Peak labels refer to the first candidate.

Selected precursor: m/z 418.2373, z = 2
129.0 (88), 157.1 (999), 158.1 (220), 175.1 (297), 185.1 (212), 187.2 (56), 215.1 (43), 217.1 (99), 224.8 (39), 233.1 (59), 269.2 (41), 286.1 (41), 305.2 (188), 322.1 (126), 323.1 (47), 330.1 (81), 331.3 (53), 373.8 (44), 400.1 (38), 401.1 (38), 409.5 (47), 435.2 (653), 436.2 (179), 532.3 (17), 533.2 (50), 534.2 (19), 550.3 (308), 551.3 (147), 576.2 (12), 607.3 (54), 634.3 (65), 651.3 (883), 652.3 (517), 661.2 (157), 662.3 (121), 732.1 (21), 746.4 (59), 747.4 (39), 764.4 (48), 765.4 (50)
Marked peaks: {"y1": 175.1, "y2": 322.1, "y3": 435.2, "y4": 550.3, "y5": 651.3, "y6": 764.4, "b2": 185.1, "b3": 286.1, "b4": 401.1, "b6": 661.2, "y2-NH3": 305.2, "y4-H2O": 532.3, "y4-NH3": 533.2, "y5-NH3": 634.3, "y6-H2O": 746.4, "a2": 157.1, "y3 isotope": 436.2, "y4-NH3 isotope": 534.2, "y4 isotope": 551.3}
Likeliest peptide: ALTDLFR (very high, 99%)
Modified residues: none | Mass error: +0.1 ppm | Matched intensity: 72% | Backbone bonds with an ion: 6 of 6 | Precursor neutral mass: 834.460 Da | Stretches of unproven order: none

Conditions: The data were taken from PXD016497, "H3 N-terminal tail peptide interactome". Source organism: Xenopus laevis. Streptavidin beads carrying biotinylated H3.3 tail peptides incubated with interphase or mitotic egg extracts, washed, on-bead trypsin/LysC digestion, C18 StageTip desalting; RSLCnano nanoLC coupled to an Orbitrap Fusion Tribrid; Sequest HF search (Proteome Discoverer). Experimental condition: material: egg extract; extract: biotinylated H3.3 N-terminal tail peptide pull-down, streptavidin beads. Digestion: trypsin. The data were collected using HCD fragmentation. Fragment m/z values are accurate only to about 0.5.